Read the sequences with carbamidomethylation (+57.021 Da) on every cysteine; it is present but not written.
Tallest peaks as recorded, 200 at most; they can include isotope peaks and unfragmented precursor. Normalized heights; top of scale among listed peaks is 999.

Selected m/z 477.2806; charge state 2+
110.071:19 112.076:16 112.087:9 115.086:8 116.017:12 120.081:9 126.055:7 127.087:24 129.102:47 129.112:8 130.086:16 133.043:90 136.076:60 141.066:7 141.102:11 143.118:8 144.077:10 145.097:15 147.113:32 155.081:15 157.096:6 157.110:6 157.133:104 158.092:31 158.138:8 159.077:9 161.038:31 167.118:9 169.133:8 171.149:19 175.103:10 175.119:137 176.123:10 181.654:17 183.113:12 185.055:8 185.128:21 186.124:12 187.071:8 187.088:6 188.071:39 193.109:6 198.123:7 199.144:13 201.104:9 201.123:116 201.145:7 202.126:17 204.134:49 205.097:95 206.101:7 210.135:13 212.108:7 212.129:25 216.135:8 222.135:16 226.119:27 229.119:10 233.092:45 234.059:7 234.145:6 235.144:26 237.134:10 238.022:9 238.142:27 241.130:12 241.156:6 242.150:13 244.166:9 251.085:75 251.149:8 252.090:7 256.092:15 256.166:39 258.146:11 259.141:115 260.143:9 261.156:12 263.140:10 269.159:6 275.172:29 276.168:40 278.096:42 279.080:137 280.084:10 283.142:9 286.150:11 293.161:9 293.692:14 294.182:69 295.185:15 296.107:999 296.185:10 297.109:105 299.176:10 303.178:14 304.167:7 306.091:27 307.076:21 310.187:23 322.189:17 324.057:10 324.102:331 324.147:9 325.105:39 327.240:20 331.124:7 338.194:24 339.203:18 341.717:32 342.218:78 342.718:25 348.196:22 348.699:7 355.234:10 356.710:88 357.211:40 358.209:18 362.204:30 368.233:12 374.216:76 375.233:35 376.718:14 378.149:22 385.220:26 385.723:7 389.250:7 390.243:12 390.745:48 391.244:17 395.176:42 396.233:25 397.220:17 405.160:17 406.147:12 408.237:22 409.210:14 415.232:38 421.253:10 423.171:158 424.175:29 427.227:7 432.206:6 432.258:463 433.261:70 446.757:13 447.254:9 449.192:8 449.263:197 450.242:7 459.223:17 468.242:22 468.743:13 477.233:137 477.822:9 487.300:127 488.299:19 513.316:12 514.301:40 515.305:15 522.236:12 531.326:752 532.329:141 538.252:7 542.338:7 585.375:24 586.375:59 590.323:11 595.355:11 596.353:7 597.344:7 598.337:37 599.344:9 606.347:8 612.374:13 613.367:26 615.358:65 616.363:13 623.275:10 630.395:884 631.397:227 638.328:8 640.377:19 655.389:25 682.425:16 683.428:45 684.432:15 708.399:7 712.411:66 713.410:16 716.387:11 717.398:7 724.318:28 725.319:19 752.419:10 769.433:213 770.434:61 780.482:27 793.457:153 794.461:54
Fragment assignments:
y_1	175.119
y_2	303.178
y_3	374.216
y_4	487.300
y_5	615.358
y_6	712.411
y_6^2	356.710
y_7	769.433
y_7^2	385.220
b_2	185.128
b_3	242.150
b_4	339.203
y_1-18	157.110
y_1-17	158.092
y_2-17	286.150
y_5-17	598.337
y_6-17^2	348.196
b_2-18	167.118
a_2	157.133
immonium R-17	112.087
immonium R	129.112
a_2 isotope	158.138
y_1 isotope	176.123
y_6-17^2 isotope	348.699
y_6^2 isotope	357.211
y_7^2 isotope	385.723
y_4 isotope	488.299
y_5-17 isotope	599.344
y_5 isotope	616.363
y_6 isotope	713.410
y_7 isotope	770.434
Sequence: ALGPQLAQR - 0.90
Modifications: none
Monoisotopic mass: 952.5454 Da
Bond coverage: 7 of 8
Protein's organism: Mycobacterium tuberculosis
Order not fixed by the main ion series: A1-L2
Looks chimeric with: CYVVGVTR, charge 2, m/z 477.25; its peaks: y_2 276.168, b_2 324.102, y_3 375.233, b_3 423.171, y_4 432.258, b_4 522.236, y_5 531.326, y_6 630.395, y_7 793.457

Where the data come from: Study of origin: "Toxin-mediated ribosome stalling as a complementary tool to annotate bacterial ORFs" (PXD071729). Material from Mycobacterium tuberculosis H37Rv was analysed. The peptides come from proteins digested with trypsin. Spectra were acquired on Orbitrap Eclipse.